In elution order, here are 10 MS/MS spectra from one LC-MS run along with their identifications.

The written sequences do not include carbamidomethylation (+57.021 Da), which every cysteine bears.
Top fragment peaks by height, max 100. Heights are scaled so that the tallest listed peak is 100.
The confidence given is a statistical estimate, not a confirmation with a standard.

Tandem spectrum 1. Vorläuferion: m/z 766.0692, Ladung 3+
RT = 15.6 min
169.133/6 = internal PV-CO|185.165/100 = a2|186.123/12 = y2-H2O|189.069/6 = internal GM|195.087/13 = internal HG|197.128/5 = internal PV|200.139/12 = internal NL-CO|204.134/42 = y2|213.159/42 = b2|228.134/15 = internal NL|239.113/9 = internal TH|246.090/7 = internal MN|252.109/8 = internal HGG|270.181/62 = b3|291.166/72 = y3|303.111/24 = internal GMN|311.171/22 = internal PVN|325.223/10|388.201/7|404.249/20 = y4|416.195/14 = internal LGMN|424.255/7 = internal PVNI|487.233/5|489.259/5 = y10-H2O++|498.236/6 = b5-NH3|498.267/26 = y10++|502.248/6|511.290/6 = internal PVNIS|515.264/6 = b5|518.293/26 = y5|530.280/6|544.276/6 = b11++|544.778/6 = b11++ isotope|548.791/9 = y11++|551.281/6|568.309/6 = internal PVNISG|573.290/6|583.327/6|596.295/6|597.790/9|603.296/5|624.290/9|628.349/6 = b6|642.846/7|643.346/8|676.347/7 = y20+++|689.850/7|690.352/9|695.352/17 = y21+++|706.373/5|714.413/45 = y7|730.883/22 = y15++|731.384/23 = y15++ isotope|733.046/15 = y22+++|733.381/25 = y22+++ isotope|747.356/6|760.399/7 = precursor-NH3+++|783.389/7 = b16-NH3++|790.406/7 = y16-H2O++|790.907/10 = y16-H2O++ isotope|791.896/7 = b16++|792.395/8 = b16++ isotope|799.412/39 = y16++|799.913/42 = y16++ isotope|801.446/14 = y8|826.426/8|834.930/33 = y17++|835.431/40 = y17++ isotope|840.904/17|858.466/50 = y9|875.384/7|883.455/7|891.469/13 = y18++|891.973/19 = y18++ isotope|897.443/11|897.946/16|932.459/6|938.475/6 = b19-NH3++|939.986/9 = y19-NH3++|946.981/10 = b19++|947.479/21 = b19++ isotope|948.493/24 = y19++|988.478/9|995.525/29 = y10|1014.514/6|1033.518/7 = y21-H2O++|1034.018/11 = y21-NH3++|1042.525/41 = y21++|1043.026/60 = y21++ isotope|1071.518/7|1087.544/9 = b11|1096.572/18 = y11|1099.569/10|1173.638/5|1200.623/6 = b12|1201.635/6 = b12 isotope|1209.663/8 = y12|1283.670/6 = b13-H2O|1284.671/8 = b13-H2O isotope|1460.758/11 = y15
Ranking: {"VLGMNLAHGGHLTHGSPVNISGK": 0.99}
Mods: none | Backbone bonds with an ion: 18 of 22

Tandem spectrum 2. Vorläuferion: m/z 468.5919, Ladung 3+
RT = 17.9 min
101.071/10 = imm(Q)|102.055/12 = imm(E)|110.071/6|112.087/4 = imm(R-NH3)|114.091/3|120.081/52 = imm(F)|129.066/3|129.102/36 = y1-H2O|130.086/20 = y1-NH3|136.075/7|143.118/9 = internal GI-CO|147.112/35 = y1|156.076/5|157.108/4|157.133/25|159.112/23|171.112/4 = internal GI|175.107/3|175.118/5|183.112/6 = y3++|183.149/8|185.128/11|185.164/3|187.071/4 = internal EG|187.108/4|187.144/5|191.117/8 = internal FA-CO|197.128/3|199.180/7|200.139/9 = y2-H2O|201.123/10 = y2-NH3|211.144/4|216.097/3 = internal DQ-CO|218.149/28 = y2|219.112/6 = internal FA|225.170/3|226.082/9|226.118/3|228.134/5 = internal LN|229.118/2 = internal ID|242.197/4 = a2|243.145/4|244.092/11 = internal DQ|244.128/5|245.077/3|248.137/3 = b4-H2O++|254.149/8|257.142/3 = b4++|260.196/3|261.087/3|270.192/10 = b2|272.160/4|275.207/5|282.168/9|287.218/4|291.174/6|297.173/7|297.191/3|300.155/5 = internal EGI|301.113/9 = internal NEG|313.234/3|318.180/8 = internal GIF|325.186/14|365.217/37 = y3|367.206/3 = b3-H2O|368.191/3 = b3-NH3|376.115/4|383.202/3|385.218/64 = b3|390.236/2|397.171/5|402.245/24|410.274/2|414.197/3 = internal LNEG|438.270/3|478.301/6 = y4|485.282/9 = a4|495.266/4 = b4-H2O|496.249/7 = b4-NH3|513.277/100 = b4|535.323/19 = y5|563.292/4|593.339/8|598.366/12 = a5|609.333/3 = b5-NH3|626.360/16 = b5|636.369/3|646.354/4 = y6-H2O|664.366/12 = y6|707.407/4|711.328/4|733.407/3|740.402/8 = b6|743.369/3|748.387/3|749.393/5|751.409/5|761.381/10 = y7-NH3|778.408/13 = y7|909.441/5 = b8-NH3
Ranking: {"RIDQLNEGIFAK": 0.99}
Mods: none | Backbone bonds with an ion: 10 of 11

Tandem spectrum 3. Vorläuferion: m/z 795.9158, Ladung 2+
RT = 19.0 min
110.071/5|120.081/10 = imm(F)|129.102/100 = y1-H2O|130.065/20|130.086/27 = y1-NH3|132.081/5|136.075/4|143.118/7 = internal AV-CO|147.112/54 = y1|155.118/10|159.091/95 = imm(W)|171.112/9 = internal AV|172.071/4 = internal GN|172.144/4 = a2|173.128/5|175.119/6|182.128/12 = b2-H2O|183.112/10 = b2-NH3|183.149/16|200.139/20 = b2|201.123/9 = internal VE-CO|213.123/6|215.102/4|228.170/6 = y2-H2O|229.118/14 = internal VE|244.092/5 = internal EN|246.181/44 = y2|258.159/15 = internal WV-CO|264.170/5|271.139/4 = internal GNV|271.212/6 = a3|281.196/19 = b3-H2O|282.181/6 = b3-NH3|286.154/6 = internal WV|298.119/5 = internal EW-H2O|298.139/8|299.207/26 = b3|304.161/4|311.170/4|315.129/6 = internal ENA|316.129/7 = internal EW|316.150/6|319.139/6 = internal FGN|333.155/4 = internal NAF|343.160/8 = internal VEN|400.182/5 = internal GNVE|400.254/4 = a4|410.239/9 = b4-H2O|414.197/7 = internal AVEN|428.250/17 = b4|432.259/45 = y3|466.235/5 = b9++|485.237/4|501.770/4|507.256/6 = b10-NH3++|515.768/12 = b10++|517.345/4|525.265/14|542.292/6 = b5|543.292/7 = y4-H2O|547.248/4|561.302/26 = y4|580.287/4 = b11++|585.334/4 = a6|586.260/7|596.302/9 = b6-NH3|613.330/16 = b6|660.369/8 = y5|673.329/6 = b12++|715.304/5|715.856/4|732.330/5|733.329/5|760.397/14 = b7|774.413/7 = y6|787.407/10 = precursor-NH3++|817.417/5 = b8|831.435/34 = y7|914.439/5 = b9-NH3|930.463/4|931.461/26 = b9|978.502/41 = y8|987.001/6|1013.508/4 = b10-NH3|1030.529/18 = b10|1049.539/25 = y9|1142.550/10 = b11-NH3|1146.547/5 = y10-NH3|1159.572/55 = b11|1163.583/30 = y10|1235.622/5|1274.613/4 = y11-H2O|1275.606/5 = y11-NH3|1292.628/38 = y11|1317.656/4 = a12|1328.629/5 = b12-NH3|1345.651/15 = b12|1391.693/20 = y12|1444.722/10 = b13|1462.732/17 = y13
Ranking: {"KAVENAFGNVEWVK": 0.99}
Mods: none | Backbone bonds with an ion: 13 of 13

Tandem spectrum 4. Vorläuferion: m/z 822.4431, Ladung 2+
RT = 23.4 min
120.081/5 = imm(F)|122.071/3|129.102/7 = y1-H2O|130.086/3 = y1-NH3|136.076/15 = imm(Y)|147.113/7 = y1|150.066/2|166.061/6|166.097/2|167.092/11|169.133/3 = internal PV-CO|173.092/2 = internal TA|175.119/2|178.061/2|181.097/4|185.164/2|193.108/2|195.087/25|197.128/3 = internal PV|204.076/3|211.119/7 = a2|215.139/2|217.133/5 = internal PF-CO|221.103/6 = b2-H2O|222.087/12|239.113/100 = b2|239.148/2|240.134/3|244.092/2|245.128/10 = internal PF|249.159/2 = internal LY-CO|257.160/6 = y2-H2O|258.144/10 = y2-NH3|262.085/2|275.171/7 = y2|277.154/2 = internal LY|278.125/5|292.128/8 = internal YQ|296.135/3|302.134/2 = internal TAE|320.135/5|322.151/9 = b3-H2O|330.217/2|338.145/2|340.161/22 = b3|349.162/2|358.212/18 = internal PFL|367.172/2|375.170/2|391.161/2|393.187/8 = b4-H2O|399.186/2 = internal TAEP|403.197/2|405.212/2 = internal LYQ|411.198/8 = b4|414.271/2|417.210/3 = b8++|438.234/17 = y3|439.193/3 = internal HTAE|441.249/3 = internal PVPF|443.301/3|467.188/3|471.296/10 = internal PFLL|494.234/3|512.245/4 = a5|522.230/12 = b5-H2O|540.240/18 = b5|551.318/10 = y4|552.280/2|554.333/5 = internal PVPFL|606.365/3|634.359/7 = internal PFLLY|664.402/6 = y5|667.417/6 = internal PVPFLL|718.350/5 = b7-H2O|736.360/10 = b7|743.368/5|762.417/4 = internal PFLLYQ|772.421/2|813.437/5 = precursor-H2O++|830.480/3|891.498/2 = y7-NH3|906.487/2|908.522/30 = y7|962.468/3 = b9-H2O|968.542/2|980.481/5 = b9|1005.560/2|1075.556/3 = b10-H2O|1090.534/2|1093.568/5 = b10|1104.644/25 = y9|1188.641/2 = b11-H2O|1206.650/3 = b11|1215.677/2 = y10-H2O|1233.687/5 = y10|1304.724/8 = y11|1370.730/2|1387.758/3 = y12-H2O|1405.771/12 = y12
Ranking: {"THTAEPVPFLLYQK": 0.99}
Mods: none | Backbone bonds with an ion: 11 of 13

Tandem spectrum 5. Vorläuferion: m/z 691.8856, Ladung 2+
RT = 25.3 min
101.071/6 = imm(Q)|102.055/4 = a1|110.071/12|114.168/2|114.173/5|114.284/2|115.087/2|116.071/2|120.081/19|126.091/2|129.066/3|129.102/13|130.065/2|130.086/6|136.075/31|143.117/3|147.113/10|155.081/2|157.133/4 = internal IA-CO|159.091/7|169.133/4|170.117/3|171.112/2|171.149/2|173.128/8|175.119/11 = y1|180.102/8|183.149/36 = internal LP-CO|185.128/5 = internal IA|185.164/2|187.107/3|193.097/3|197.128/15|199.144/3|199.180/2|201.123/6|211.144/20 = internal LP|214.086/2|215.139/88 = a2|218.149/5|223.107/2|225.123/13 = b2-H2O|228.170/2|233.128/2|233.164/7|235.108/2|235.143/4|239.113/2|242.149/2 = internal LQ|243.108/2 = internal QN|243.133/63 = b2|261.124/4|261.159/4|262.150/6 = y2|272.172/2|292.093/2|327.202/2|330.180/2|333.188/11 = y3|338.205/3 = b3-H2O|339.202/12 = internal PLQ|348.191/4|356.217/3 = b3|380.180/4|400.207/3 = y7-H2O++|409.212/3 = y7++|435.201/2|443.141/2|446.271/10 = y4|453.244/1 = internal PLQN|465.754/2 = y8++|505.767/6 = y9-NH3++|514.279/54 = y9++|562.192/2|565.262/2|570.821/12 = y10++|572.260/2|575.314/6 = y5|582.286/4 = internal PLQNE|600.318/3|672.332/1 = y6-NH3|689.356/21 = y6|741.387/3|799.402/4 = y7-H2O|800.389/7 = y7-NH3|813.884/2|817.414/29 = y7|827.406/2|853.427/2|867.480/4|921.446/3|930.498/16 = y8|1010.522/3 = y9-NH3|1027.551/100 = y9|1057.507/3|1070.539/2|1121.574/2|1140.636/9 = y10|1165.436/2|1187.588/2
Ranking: {"EILPLQNEIASR": 0.99}
Mods: none | Backbone bonds with an ion: 10 of 11

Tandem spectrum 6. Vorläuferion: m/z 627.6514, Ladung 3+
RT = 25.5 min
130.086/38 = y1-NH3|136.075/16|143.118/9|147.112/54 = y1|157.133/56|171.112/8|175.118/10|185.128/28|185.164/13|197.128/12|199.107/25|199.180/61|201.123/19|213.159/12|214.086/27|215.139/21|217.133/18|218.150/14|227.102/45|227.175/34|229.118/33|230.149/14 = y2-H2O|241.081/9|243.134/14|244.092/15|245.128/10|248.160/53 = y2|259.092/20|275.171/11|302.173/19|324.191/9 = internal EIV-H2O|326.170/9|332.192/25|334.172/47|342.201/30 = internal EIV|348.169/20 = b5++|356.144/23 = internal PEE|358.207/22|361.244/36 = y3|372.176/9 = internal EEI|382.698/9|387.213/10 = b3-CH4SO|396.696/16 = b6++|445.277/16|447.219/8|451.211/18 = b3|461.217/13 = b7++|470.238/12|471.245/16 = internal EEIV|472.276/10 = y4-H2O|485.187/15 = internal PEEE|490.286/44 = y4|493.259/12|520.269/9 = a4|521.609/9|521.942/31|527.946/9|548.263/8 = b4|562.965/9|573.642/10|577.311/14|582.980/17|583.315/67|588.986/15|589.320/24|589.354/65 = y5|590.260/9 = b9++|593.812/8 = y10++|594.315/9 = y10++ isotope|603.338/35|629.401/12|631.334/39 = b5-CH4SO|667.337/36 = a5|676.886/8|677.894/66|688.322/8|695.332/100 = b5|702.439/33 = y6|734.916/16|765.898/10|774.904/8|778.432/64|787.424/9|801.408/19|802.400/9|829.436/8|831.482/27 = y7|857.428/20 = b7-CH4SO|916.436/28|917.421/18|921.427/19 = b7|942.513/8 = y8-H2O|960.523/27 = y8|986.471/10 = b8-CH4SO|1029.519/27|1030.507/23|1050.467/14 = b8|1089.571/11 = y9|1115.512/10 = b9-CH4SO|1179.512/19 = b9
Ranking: {"FM[+15.9949]RPFPEEEIVEITK": 0.99}
Mods: oxidation on M2 | Backbone bonds with an ion: 12 of 14

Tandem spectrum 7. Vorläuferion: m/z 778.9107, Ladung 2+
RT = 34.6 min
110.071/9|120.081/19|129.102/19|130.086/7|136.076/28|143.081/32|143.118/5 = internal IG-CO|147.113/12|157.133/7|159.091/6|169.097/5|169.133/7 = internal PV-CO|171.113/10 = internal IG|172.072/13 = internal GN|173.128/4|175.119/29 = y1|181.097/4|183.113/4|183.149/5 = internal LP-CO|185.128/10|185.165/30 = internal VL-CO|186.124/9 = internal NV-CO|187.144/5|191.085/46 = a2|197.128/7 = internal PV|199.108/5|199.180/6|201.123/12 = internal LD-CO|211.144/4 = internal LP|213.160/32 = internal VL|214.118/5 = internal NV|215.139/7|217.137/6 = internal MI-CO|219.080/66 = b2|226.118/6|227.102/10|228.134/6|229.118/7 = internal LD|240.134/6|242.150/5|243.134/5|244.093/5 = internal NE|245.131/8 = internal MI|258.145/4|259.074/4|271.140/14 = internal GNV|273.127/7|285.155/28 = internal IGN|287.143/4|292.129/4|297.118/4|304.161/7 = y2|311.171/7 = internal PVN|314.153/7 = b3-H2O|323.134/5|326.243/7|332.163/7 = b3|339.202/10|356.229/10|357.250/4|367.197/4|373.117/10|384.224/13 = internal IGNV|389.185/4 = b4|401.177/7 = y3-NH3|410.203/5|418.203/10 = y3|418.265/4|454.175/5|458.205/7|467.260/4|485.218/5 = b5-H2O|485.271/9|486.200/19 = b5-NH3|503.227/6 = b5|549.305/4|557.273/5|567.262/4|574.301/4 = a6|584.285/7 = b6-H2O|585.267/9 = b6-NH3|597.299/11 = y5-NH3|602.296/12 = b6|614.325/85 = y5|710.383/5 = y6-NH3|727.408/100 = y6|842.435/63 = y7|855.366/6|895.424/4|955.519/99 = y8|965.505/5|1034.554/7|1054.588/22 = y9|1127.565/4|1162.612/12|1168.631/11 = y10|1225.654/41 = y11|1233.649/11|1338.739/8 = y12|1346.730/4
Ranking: {"SMIGNVLDLPVNER": 0.99}
Mods: none | Backbone bonds with an ion: 11 of 13

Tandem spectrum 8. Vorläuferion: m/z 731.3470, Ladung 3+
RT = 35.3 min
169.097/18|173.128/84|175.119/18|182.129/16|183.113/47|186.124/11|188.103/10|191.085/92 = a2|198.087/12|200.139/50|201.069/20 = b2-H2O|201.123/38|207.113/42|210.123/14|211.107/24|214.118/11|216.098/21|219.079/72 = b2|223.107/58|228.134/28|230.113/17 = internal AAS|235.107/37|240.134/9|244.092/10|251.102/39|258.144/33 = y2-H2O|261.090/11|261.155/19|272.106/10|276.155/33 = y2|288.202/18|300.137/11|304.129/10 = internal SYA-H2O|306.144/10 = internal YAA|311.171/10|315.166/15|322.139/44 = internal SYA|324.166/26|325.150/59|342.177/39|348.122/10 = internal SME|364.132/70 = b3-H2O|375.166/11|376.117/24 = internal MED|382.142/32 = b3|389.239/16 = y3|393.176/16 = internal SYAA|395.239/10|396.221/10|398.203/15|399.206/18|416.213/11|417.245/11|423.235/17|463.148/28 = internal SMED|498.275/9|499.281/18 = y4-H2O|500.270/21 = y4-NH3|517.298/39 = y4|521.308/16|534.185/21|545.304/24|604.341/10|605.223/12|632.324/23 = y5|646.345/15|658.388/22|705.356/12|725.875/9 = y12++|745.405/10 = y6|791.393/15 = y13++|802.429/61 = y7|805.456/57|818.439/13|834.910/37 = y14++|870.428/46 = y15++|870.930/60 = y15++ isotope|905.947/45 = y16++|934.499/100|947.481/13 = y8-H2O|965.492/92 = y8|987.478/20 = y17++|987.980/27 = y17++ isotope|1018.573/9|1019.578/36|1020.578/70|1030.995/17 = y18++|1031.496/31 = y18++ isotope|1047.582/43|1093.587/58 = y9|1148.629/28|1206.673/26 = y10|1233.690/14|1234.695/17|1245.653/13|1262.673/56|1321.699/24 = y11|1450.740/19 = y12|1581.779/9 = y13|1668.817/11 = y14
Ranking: {"MSYAASMEDIKYGLDQLEK": 0.99}
Mods: none | Backbone bonds with an ion: 17 of 18

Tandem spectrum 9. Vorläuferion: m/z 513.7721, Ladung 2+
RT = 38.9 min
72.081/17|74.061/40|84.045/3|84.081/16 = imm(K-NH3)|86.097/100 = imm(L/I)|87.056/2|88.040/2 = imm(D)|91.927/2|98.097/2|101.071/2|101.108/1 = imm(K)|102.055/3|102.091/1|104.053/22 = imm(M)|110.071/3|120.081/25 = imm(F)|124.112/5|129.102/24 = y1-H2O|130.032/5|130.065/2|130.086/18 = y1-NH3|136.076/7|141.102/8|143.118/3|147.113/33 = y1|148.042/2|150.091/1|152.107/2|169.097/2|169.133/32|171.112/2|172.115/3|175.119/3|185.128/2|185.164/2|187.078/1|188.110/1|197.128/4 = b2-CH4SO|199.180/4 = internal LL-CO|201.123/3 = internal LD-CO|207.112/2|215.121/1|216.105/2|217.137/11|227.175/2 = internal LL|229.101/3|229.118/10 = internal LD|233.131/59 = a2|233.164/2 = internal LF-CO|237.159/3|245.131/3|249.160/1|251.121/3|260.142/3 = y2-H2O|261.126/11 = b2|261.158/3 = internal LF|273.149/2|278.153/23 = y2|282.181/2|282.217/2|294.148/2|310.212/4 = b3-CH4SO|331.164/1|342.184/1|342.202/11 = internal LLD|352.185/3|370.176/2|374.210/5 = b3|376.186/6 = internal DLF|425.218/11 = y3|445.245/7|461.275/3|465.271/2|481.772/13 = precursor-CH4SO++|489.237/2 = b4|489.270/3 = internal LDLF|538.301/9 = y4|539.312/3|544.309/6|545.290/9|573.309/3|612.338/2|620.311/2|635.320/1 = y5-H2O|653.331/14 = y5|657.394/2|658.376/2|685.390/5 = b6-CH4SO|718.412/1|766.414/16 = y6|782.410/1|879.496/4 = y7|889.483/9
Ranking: {"M[+15.9949]LLDLFMK": 0.99}
Mods: oxidation on M1 | Backbone bonds with an ion: 7 of 7

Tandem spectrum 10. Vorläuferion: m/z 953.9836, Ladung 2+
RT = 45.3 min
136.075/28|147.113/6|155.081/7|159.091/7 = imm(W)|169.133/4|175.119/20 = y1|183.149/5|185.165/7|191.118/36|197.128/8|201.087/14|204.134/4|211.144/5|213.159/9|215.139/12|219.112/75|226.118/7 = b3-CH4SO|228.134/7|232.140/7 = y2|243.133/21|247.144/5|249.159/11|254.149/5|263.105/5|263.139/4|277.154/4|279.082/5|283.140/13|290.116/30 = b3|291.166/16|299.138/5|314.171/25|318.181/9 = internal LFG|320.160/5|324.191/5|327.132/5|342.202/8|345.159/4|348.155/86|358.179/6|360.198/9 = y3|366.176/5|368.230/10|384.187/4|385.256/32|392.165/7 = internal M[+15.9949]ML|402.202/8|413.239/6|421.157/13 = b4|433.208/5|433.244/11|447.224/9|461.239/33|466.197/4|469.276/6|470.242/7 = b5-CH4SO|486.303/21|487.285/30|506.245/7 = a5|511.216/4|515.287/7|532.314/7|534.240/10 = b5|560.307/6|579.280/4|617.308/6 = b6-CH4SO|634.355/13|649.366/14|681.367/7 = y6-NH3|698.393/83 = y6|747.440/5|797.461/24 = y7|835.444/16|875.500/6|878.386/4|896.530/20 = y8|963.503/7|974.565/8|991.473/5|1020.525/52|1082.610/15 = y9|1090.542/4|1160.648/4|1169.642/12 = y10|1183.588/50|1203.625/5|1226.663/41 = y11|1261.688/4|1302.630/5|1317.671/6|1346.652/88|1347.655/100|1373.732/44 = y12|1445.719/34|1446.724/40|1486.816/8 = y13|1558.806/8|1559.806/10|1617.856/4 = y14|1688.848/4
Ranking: {"AAM[+15.9949]MLFGSWVVPQIQGR": 0.98}
Mods: oxidation on M3 | Backbone bonds with an ion: 12 of 16
Further peaks fit a co-eluting peptide: FAELVYYGQWYTPLR, charge 2, m/z 953.48; its peaks: b2 219.112, b3 348.155, y3 385.256, b4 461.239, y4 486.303, b5 560.307, y5 649.366, y6 835.444, y7 963.503, y8 1020.525, y9 1183.588, y10 1346.652, y11 1445.719, y12 1558.806

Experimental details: Recorded for this sample: organism: SEM1b microbial consortium (Ruminiclostridium thermocellum, Coprothermobacter proteolyticus, Methanothermobacter thermautotrophicus and others); material: cells from culture; medium: spruce cellulose medium; time: 18 h. Proteins were digested with trypsin. Fragment spectra were generated by HCD and measured on Q Exactive.